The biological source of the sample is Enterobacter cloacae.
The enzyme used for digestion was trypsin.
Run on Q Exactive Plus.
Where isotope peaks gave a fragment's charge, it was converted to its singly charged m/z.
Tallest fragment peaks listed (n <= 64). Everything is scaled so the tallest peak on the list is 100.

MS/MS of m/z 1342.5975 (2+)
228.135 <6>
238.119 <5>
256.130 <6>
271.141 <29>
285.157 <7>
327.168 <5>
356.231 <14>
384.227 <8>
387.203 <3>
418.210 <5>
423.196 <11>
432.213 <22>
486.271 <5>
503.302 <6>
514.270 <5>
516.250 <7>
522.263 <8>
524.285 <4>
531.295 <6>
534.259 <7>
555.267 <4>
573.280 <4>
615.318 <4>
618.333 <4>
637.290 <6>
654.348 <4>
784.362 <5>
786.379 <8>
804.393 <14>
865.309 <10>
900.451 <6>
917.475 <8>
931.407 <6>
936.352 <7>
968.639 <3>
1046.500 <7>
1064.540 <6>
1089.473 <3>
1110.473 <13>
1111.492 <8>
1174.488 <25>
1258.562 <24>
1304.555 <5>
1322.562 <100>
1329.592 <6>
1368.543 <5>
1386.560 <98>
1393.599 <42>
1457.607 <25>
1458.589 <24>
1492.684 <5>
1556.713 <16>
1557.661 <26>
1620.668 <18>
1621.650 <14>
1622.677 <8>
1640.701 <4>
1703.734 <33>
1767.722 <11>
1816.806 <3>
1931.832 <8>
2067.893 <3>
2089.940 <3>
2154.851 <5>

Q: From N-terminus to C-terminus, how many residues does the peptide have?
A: Length: 24 residues.

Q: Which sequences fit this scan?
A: VGNIFSADLFYAPDGGEM(ox)FDVM(ox)EK
Reliability: almost certain
Not ruled out: none

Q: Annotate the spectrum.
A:
* 423.196 = y3
* 522.263 = y4
* 637.290 = y5
* 784.362 = y6
* 931.407 = y7
* 1174.488 = y10
* 1386.560 = y12
* 1457.607 = y13
* 1620.668 = y14
* 1767.722 = y15
* 271.141 = b3
* 384.227 = b4
* 531.295 = b5
* 618.333 = b6
* 804.393 = b8
* 917.475 = b9
* 1064.540 = b10
* 1322.562 = y12-CH4SO
* 1368.543 = y12-H2O
* 1393.599 = y13-CH4SO
* 1703.734 = y15-CH4SO
* 514.270 = b5-NH3
* 786.379 = b8-H2O
* 900.451 = b9-NH3
* 356.231 = a4
* 503.302 = a5
* 285.157 = internal GNI

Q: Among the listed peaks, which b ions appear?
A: b3, b4, b5, b6, b8, b9 and b10.

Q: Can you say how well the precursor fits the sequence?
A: From the calculated m/z, 1342.5984, an error of -0.7 ppm follows.

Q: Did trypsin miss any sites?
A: No.